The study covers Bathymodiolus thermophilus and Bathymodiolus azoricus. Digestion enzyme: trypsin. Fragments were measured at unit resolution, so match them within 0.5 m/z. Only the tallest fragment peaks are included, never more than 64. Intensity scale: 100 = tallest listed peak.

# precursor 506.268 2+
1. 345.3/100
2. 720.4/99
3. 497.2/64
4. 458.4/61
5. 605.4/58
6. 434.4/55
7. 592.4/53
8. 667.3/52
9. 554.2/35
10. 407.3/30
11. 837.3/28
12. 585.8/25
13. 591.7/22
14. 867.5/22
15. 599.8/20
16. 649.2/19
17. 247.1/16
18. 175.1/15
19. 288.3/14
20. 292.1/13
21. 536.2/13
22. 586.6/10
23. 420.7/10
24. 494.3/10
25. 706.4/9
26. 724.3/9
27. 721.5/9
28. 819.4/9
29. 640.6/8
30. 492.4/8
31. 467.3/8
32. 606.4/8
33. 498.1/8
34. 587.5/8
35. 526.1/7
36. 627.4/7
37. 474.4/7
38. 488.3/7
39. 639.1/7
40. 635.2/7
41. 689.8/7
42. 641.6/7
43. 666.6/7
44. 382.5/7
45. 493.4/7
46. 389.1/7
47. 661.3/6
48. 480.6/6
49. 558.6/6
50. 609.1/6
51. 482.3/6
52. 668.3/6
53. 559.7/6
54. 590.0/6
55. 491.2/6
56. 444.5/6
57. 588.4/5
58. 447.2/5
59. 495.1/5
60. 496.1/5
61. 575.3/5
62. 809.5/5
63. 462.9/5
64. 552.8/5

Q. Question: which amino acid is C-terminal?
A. The residue is arginine (R).

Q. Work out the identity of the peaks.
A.
| m/z | ion |
|---|---|
| 175.1 | y1 |
| 288.3 | y2 |
| 345.3 | y3 |
| 458.4 | y4 |
| 605.4 | y5 |
| 720.4 | y6 |
| 867.5 | y7 |
| 434.4 | y7++ |
| 292.1 | b3 |
| 407.3 | b4 |
| 554.2 | b5 |
| 667.3 | b6 |
| 724.3 | b7 |
| 837.3 | b8 |
| 389.1 | b4-H2O |
| 536.2 | b5-H2O |
| 649.2 | b6-H2O |
| 706.4 | b7-H2O |
| 819.4 | b8-H2O |
| 809.5 | a8 |
| 497.2 | precursor-H2O++ |
| 606.4 | y5 iso1 |
| 668.3 | b6 iso1 |
| 721.5 | y6 iso1 |

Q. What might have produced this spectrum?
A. SGFDFLGIR (confident, 99%)

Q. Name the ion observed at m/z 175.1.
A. It is y1 at m/z 175.1: the last residue (R), charge 1+.

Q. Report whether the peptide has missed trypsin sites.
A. No missed sites.

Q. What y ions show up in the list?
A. y1, y2, y3, y4, y5, y6 and y7.